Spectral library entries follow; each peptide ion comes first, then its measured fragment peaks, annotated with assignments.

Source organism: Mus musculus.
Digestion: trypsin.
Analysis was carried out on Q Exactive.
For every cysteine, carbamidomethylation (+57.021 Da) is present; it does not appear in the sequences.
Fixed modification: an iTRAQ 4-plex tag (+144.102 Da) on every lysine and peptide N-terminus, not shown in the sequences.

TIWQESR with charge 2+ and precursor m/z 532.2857
101.071  3 imm. Q
110.071  16
112.087  4 imm. R-NH3
120.081  5
130.066  3
133.043  6
133.061  4
136.076  14
145.108  57 tag ion
145.114  11
158.092  14 y1-NH3
159.092  11 imm. W
163.118  14
175.119  45 y1
185.165  3
199.144  3
215.139  3
216.182  17
218.161  19 a1
228.181  8
230.198  3
244.177  46
245.124  7 y2-NH3
246.157  33 b1
258.109  3
258.194  6
259.140  4
262.151  46 y2
272.172  5
274.153  9
291.215  47
298.117  3
302.197  3
302.697  3
315.145  8
315.251  5
331.247  4 a2
334.209  3
342.262  3
343.246  65
348.236  42
359.241  15 b2
362.253  3
369.730  7
370.233  20
371.277  9
383.726  3
384.229  10
387.235  3
391.194  5 y3
392.262  4
402.247  4
403.212  8
404.299  5
419.274  29
428.335  12
441.258  6
444.188  5 int(WQE)
451.764  8
456.330  40
460.288  7
461.230  3
466.240  4
476.295  84
484.214  3
484.363  3
501.330  3
502.224  5 y4-NH3
510.273  3
517.326  6 a3
519.253  13 y4
522.791  3
523.277  10 precursor-H2O²⁺
545.321  7 b3
587.371  5
589.328  5
603.312  6
607.336  100
609.334  3
644.396  5
671.280  4
673.379  8 b4
674.344  7
676.362  9
688.305  6 y5-NH3
705.332  42 y5
720.420  57
789.447  14
802.419  5 b5
818.415  37 y6
819.489  39
836.428  6
875.436  9
900.473  3
901.451  9
902.442  4
918.483  20
918.558  22
919.464  97
930.451  3
Conf.: 0.99